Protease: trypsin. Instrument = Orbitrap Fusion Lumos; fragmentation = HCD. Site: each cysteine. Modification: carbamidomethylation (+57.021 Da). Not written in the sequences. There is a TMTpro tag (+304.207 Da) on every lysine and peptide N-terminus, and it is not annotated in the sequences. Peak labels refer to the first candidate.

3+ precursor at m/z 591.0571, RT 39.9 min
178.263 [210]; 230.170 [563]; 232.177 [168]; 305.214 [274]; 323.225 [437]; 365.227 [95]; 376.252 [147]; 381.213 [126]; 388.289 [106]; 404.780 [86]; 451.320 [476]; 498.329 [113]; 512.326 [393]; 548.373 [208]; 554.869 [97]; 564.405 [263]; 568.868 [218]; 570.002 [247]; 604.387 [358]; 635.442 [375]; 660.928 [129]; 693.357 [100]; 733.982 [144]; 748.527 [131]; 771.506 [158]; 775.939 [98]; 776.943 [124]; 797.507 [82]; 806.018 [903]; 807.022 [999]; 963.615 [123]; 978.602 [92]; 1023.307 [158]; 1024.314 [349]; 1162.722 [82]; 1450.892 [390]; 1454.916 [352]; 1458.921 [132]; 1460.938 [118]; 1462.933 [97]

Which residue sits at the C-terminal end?
K, that is, lysine.

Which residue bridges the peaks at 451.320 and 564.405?
Gap: 113.085 | Match: leucine or isoleucine (L/I) | Residue mass: 113.084

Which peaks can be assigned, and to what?
451.320 y1 | 512.326 b4++ | 635.442 y3 | 604.387 b6++ | 305.214 tag ion | 564.405 y2 | 568.868 b5++ | 376.252 b1 | 748.527 y4 | 660.928 b7++ | 963.615 y6 | 404.780 b2++

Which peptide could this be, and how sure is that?
AKSQIALK
Chance of being right: 0.99

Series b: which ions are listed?
b1, b2, b4, b5, b6 and b7.